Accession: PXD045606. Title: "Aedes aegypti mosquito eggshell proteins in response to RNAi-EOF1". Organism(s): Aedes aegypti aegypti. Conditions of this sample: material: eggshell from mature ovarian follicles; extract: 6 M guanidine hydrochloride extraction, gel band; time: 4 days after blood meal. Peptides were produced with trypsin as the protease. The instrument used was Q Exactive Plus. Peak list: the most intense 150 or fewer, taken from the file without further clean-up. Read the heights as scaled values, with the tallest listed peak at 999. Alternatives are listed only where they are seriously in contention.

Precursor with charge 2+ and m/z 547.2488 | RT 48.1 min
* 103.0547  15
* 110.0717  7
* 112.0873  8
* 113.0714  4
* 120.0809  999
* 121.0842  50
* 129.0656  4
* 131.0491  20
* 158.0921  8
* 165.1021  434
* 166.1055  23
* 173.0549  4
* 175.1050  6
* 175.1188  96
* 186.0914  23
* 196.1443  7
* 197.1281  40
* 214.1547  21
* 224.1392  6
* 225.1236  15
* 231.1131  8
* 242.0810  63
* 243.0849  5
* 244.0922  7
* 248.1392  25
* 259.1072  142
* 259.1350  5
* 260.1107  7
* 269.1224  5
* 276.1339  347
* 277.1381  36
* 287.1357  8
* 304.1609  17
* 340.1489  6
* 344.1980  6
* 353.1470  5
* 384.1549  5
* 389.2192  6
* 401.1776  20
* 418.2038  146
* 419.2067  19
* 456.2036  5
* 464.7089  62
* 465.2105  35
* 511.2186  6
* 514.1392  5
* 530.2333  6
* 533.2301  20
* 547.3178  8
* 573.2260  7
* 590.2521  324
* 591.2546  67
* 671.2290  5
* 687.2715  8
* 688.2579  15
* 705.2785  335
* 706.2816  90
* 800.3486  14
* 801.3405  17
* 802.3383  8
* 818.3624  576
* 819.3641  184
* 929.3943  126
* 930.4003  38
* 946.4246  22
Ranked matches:
  FQIDGDNER, very strong
Mods: none; Calculated mass: 1092.4836 Da; Precursor mass error: -0.5 ppm; Explained intensity: 84%; Bond coverage: 8 of 8; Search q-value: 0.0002; Organism: Aedes aegypti; Observed mass: 1092.483 Da
Fragment annotation: {"112.0873": "imm. R-NH3", "120.0809": "imm. F", "121.0842": "imm. F isotope", "158.0921": "y1-NH3", "173.0549": "internal DG", "175.1188": "y1", "244.0922": "internal NE", "248.1392": "a2", "259.1072": "b2-NH3", "260.1107": "b2-NH3 isotope", "276.1339": "b2", "277.1381": "b2 isotope", "287.1357": "y2-NH3", "304.1609": "y2", "353.1470": "y6++", "389.2192": "b3", "401.1776": "y3-NH3", "418.2038": "y3", "419.2067": "y3 isotope", "464.7089": "y8-H2O++", "465.2105": "y8-H2O++ isotope", "533.2301": "y4", "573.2260": "y5-NH3", "590.2521": "y5", "591.2546": "y5 isotope", "687.2715": "y6-H2O", "688.2579": "y6-NH3", "705.2785": "y6", "706.2816": "y6 isotope", "800.3486": "y7-H2O", "801.3405": "y7-NH3", "802.3383": "y7-NH3 isotope", "818.3624": "y7", "819.3641": "y7 isotope", "929.3943": "y8-NH3", "930.4003": "y8-NH3 isotope", "946.4246": "y8"}